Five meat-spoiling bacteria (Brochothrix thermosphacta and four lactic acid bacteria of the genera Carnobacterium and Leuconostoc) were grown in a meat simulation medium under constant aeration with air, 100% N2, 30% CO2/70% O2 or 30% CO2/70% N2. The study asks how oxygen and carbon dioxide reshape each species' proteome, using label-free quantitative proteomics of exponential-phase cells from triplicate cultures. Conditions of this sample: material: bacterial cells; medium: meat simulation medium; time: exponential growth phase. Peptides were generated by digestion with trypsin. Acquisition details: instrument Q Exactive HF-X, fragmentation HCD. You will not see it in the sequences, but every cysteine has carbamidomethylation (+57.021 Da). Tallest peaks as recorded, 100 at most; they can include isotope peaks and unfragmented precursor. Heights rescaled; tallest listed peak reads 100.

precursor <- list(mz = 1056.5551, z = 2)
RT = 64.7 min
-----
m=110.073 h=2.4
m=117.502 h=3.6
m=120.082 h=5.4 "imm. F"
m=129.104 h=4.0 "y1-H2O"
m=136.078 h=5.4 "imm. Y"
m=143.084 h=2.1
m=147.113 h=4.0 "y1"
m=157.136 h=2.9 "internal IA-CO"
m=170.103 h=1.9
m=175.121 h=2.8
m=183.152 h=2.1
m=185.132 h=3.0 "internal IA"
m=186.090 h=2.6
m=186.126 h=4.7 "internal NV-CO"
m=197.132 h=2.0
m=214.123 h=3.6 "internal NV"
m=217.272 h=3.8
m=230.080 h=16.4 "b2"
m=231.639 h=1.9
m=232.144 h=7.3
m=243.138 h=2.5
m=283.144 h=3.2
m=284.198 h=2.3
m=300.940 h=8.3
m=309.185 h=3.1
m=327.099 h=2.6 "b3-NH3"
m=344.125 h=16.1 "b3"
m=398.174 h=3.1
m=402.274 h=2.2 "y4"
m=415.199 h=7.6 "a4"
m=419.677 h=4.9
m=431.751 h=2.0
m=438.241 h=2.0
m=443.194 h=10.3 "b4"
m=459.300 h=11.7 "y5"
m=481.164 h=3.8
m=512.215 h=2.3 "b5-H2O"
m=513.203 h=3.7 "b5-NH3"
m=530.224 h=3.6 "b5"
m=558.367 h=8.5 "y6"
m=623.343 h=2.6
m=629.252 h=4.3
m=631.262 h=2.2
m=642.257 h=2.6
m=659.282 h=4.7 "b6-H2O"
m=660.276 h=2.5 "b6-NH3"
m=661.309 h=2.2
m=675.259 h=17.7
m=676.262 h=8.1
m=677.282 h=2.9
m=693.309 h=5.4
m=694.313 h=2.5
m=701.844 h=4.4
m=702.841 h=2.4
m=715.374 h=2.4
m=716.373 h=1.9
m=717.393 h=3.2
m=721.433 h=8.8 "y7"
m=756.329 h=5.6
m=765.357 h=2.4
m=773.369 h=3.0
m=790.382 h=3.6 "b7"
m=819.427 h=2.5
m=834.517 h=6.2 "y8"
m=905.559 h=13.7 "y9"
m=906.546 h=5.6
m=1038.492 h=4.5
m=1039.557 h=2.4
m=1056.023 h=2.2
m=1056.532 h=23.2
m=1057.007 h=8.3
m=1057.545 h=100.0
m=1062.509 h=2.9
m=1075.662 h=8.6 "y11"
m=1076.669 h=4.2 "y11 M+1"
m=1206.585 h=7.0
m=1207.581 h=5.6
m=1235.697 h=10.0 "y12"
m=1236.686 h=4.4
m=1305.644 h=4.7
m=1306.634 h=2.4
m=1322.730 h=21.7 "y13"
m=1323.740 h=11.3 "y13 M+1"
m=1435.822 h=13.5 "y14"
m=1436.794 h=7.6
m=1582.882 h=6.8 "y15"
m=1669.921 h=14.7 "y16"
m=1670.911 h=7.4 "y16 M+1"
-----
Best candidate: NDNVSFLSCGIALYVGGVVK, firm
Molecular formula: C94H150N24O29S | Calculated mass: 2111.0721 Da | Precursor error: +11.1 ppm | Matched intensity: 44% | Precursor neutral mass: 2111.096 Da | Residues the ladder does not order: N1-D2, G10-I11, G17-V19